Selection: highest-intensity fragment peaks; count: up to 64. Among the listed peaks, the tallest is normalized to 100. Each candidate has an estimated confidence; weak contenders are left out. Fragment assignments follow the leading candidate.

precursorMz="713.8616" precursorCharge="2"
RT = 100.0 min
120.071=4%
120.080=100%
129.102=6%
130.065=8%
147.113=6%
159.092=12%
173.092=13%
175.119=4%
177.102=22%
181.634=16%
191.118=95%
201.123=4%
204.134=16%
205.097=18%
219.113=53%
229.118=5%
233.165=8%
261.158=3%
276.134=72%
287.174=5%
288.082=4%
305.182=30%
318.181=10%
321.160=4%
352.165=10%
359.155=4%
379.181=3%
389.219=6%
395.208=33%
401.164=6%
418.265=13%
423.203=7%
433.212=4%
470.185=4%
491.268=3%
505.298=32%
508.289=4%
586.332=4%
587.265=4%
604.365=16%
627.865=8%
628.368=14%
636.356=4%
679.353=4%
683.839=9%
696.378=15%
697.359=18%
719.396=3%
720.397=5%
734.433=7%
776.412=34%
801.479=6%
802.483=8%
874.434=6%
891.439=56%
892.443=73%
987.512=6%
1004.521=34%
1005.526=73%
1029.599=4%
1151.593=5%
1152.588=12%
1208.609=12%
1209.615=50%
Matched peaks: 120.080 Imm-F, 191.118 a2, 276.134 b3, 891.439 y9, 219.113 b2, 776.412 y8, 1004.521 y10, 395.208 a4, 505.298 y5, 305.182 y3, 177.102 internal FG-CO, 205.097 internal FG, 604.365 y6, 204.134 y2, 418.265 y4, 1208.609 y12, 352.165 internal FGF, 318.181 internal GFL, 233.165 internal FL-CO, 423.203 b4, 401.164 internal LDGD, 129.102 y1-H2O, 147.113 y1, 1151.593 y11, 287.174 y3-H2O, 229.118 internal LD, 201.123 internal SL, 288.082 internal DGD, 359.155 internal GDVS, 719.396 y7, 261.158 internal FL
Hits:
  AFGFLDGDVSLTGK (prob. 99%)
Molecular formula: C65H99N15O21 | Calculated mass: 1425.7140 Da | Precursor error: -3.7 ppm | Bond coverage: 12 of 13 | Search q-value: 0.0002 | Observed mass: 1425.709 Da | Residues whose order the peaks leave open: A1-F2

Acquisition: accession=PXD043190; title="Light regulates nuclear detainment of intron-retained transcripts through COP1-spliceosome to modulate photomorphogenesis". Sample from Arabidopsis thaliana. Sample conditions: genotype: DCS2 overexpression (YFP tag); treatment: immunoprecipitation bait DCS2 (YFP tag). Digestion protease: trypsin. The mass spectrometer used was Orbitrap Fusion, with HCD as the fragmentation method.